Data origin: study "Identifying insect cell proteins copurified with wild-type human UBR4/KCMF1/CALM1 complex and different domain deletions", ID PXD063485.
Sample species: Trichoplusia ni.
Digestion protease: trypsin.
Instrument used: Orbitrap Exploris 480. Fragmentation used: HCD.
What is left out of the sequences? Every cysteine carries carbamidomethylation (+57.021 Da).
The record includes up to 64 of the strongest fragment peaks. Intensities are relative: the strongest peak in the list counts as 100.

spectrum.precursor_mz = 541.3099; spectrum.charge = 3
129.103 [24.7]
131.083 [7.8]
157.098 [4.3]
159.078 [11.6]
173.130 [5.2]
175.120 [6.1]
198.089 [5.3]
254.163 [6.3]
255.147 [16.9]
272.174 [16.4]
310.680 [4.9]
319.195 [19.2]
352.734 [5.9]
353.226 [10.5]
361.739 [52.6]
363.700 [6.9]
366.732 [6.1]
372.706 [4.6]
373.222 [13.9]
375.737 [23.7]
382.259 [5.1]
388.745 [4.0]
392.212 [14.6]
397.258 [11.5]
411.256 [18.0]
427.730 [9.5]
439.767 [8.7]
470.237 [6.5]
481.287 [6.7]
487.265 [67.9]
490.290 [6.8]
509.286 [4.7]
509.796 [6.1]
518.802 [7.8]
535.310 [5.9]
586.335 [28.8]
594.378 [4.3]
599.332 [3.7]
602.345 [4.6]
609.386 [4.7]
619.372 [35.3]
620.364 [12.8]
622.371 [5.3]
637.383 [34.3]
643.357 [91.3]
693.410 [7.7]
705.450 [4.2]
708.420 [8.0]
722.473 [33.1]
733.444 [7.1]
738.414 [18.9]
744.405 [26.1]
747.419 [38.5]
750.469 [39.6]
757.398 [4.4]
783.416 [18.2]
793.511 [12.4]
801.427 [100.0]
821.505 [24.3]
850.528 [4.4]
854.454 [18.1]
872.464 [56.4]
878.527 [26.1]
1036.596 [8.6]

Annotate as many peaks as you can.
y1 +R: 175.120
y2 +P: 272.174
y3 +T: 373.222
y4 +N: 487.265
y5 +V: 586.335
y6 +G: 643.357
y7 +T: 744.405
y7++: 372.706
y8 +G: 801.427
y9 +A: 872.464
y15++: 747.419
b3 +KPR: 382.259
b6 +PAS: 637.383
b6++: 319.195
b7 +I: 750.469
b7++: 375.737
b8 +A: 821.505
b8++: 411.256
b9 +G: 878.527
b9++: 439.767
b10++ +T: 490.290
b11 +G: 1036.596
b11++: 518.802
y2-H2O: 254.163
y2-NH3: 255.147
y4-NH3: 470.237
y7-H2O++: 363.700
y8-H2O: 783.416
y8-H2O++: 392.212
y9-H2O: 854.454
y9-H2O++: 427.730
y15-H2O++: 738.414
b6-H2O: 619.372
b6-NH3++: 310.680
b7-NH3: 733.444
b7-H2O++: 366.732
b10-H2O++: 481.287
b11-H2O++: 509.796
a6: 609.386
a7: 722.473
a8: 793.511
a9: 850.528
parent-H2O+++: 535.310
int(GV-CO): 129.103
int(AS-CO): 131.083
int(GV): 157.098
int(AS): 159.078
int(PRPAS): 509.286
int(PRPASI): 622.371

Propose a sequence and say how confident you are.
KPRPASIAGTGVNTPR (very strong)

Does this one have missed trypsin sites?
Zero missed sites.

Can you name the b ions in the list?
b3, b6, b7, b8, b9, b10 and b11.

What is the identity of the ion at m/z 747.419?
You are looking at y15++ at m/z 747.419, which corresponds to the last 15 residues (PRPASIAGTGVNTPR), charge 2+.

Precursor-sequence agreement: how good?
theoretical_mz=541.3093; error=+1.2 ppm.